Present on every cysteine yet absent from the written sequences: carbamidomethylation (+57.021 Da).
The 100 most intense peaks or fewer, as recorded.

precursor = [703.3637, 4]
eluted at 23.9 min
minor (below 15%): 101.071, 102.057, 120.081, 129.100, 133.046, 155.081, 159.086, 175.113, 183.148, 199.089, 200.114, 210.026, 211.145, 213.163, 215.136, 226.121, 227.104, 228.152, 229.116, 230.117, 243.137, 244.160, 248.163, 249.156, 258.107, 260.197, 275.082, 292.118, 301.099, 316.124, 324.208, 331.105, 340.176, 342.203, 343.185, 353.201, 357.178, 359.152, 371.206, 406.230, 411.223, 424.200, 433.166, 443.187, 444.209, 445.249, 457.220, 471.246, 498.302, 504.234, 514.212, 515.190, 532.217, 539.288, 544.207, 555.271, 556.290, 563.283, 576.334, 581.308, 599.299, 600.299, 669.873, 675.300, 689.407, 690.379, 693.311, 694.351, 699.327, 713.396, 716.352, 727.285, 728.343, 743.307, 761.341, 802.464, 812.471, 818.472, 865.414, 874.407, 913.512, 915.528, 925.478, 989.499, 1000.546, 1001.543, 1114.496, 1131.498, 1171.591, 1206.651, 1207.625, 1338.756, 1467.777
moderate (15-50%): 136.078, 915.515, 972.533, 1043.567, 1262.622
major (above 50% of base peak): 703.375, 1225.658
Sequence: GTCNVTQLQEVLEIPQSTVSQHLTK (almost certain, 99%)
Elemental formula: C119H200N34O42S; Calculated mass: 2809.4280 Da; Intensity explained: 35%; Bonds covered: 12 of 24; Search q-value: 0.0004; Measured neutral mass: 2809.426 Da
Interpreted peaks: imm Q at 101.071, imm E at 102.057, y2 at 248.163, b3-18 at 301.099, internal EVL at 342.203, internal QEV at 357.178, internal EVLE at 471.246, y4 at 498.302, b5-18 at 514.212, b5-17 at 515.190, b5 at 532.217, y10-17^2 at 556.290, internal PQSTVS at 600.299, y12^2 at 669.873, y6 at 713.396, b7-18 at 743.307, y7 at 812.471, b8 at 874.407, y8 at 913.512, y9 at 1000.546, y9 iso1 at 1001.543, b10-17 at 1114.496, b10 at 1131.498, y11-18 at 1207.625, y11 at 1225.658, y12 at 1338.756, y13 at 1467.777

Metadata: The sample was obtained from Bacillus thuringiensis. The proteins were cleaved with trypsin. Instrument of acquisition: TripleTOF 6600.